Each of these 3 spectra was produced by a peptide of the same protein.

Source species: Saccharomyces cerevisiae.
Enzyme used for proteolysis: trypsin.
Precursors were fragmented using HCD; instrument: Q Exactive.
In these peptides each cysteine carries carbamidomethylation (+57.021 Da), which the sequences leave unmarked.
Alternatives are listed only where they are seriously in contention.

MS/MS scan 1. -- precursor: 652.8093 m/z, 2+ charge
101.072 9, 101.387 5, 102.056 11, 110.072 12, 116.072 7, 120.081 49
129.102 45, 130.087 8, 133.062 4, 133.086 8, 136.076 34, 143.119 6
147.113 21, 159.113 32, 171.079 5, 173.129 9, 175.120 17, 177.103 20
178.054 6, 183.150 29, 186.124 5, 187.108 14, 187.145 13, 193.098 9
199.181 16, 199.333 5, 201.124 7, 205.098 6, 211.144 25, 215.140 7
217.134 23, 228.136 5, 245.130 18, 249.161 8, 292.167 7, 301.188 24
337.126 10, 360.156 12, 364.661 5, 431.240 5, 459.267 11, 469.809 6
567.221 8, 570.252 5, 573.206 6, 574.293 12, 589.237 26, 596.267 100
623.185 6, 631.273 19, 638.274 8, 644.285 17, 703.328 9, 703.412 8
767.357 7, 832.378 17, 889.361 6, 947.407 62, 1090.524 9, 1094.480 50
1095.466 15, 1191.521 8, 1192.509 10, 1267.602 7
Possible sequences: {"LPFDEEDGNIR": "99%"}
Peak assignments:
m/z 102.056: immonium E
m/z 120.081: immonium F
m/z 175.120: y1
m/z 183.150: a2
m/z 211.144: b2
m/z 217.134: internal PF-CO
m/z 228.136: internal NI
m/z 245.130: internal PF
m/z 360.156: internal PFD
m/z 459.267: y4
m/z 574.293: y5
m/z 596.267: y10++
m/z 832.378: y7
m/z 947.407: y8
m/z 1094.480: y9
m/z 1191.521: y10

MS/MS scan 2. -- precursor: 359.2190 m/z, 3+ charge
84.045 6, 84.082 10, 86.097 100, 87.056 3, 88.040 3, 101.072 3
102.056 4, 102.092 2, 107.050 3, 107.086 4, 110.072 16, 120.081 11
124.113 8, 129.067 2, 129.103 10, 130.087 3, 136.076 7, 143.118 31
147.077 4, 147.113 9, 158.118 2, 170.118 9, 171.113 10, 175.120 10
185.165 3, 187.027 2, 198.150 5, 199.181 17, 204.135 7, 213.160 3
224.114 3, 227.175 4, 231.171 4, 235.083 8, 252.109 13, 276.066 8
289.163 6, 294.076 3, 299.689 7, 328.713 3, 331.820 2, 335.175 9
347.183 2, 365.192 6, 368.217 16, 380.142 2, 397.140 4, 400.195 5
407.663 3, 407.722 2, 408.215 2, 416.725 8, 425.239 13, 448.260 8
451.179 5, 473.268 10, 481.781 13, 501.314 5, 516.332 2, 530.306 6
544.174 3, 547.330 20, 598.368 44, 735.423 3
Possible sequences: {"LLNHPNVLR": "99%"}
Peak assignments:
m/z 86.097: immonium L/I
m/z 87.056: immonium N
m/z 110.072: immonium H
m/z 175.120: y1
m/z 185.165: internal VL-CO
m/z 199.181: a2
m/z 213.160: internal VL
m/z 224.114: internal NH-CO
m/z 227.175: b2
m/z 252.109: internal NH
m/z 299.689: y5++
m/z 365.192: internal LNH
m/z 368.217: y6++
m/z 416.725: y7-NH3++
m/z 425.239: y7++
m/z 473.268: y8-NH3++
m/z 481.781: y8++
m/z 501.314: y4
m/z 598.368: y5
m/z 735.423: y6

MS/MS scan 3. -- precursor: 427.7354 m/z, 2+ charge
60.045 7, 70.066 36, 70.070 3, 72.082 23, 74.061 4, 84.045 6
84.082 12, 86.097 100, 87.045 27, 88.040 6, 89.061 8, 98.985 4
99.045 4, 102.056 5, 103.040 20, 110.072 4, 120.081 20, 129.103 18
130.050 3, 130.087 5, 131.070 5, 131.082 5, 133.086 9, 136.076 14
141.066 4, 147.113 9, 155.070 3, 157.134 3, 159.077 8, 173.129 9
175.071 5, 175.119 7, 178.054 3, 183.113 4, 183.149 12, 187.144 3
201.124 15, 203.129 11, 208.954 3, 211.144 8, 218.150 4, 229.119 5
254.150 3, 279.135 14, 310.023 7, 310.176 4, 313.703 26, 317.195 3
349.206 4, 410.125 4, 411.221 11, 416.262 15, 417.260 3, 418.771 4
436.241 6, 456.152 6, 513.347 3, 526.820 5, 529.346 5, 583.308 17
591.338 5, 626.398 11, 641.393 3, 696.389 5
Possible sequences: {"ASIFSTTK": "99%"}
Peak assignments:
m/z 60.045: immonium S
m/z 74.061: immonium T
m/z 84.082: immonium K-NH3
m/z 86.097: immonium L/I
m/z 120.081: immonium F
m/z 129.103: y1-H2O
m/z 130.087: y1-NH3
m/z 131.082: a2
m/z 141.066: b2-H2O
m/z 147.113: y1
m/z 159.077: b2
m/z 254.150: b3-H2O
m/z 349.206: y3
m/z 436.241: y4
m/z 583.308: y5
m/z 696.389: y6

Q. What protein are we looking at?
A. Serine/threonine-protein kinase GIN4 (GIN4, Q12263).

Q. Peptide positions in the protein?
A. LLNHPNVLR (87-95), LPFDEEDGNIR (229-239), ASIFSTTK (482-489).

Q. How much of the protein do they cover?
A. The protein has 1142 residues and they cover 28 of them (2%).